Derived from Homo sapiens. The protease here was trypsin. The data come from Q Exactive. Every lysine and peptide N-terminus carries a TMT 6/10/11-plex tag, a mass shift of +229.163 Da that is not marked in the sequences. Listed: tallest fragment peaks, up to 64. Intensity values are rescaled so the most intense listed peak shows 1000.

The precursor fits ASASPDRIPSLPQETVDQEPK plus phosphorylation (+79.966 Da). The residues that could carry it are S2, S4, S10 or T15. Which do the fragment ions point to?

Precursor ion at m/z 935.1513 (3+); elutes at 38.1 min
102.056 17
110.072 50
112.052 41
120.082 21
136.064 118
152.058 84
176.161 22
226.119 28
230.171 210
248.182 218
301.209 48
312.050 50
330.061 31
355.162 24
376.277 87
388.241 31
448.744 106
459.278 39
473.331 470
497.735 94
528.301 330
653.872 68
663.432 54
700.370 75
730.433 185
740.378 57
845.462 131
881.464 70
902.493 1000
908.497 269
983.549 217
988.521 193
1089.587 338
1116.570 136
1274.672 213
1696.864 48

Putting the modification on S4 matches b(2) at 388.241 and b(3) at 459.278; putting it on S2 does not. S4 fits b(7)(2+) at 497.735, y(15)(2+) at 983.549 and y(17)(2+) at 1089.587; the alternative, S10, fails to. There is a fit between b(7)(2+) at 497.735, y(15)(2+) at 983.549 and y(17)(2+) at 1089.587 and S4, and none between b(7)(2+) at 497.735, y(15)(2+) at 983.549 and y(17)(2+) at 1089.587 and T15. The modified site is S4, giving ASAS[+79.9663]PDRIPSLPQETVDQEPK.

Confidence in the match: 0.99
Ions assigned:
mz,ion
376.277,y(1) +K
473.331,y(2) +P
730.433,y(4) +QE
845.462,y(5) +D
700.370,y(10)(2+)
983.549,y(15)(2+)
1089.587,y(17)(2+) +PD
301.209,b(1) +A
388.241,b(2) +S
459.278,b(3) +A
497.735,b(7)(2+)
528.301,b(4)-H3PO4
740.378,b(6)-H3PO4
448.744,b(7)-H3PO4(2+)
653.872,b(11)-H3PO4(2+)
988.521,b(17)-H3PO4(2+)
902.493,prec-H3PO4(3+)
226.119,internal PQ
355.162,internal PQE
102.056,E immonium
230.171,tag ion